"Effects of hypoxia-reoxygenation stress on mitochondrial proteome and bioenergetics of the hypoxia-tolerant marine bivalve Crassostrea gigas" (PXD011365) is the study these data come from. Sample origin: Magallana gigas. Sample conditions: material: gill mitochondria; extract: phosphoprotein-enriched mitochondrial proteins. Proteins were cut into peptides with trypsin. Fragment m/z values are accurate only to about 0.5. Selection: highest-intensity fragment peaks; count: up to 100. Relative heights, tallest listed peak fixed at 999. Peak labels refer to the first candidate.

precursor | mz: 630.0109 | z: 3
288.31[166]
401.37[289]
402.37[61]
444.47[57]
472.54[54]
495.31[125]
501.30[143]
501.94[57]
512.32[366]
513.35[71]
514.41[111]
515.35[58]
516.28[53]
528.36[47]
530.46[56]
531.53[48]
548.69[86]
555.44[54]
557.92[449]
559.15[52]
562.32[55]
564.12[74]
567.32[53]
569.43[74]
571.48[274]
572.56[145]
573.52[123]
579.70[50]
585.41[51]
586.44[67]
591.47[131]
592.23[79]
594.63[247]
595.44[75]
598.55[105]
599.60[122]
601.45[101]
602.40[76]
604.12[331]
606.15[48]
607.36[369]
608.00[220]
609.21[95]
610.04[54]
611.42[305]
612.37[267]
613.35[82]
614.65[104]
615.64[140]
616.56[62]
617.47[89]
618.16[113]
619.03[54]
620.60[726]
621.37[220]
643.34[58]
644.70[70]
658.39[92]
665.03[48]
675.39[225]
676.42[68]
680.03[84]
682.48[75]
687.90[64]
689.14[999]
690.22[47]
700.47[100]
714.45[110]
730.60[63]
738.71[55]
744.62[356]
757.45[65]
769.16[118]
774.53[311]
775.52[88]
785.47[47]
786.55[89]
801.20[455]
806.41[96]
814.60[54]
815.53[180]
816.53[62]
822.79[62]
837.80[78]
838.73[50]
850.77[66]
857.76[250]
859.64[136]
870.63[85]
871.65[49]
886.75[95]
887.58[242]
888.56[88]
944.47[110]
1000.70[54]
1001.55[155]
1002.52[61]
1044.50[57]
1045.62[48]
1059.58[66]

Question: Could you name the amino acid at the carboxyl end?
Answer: R, arginine.

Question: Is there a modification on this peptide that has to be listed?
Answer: None.

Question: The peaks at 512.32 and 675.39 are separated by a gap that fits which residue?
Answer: The residue matching the gap of 163.07 is tyrosine (Y), residue mass 163.06.

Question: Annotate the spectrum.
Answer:
288.31 y2
401.37 y3
402.37 y3 13C
495.31 b5-NH3
501.30 y9²⁺
512.32 b5
513.35 b5 13C
514.41 y4
557.92 y10²⁺
571.48 y5
598.55 y11-H2O²⁺
607.36 y11²⁺
658.39 b6-NH3
675.39 b6
676.42 b6 13C
682.48 y6-H2O
687.90 b13²⁺
689.14 y12²⁺
700.47 y6
744.62 b14²⁺
757.45 b7-NH3
774.53 b7
775.52 b7 13C
801.20 b15²⁺
815.53 y7
816.53 y7 13C
857.76 b16²⁺
859.64 y15²⁺
887.58 b8
888.56 b8 13C
944.47 y8 or b9
1001.55 y9
1002.52 y9 13C

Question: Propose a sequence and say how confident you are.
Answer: GIQNVYVLGEDEGLILR 0.99

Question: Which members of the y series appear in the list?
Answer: y2, y3, y4, y5, y6, y7, y9, y10, y11, y12 and y15.

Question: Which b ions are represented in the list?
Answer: b5, b6, b7, b8, b13, b14, b15 and b16.

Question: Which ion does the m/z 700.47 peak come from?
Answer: The ion at m/z 700.47 is y6, corresponding to the last 6 residues (EGLILR), charge 1+.

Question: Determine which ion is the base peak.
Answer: m/z 689.14 is identified as y12²⁺, representing the last 12 residues (YVLGEDEGLILR), charge 2+.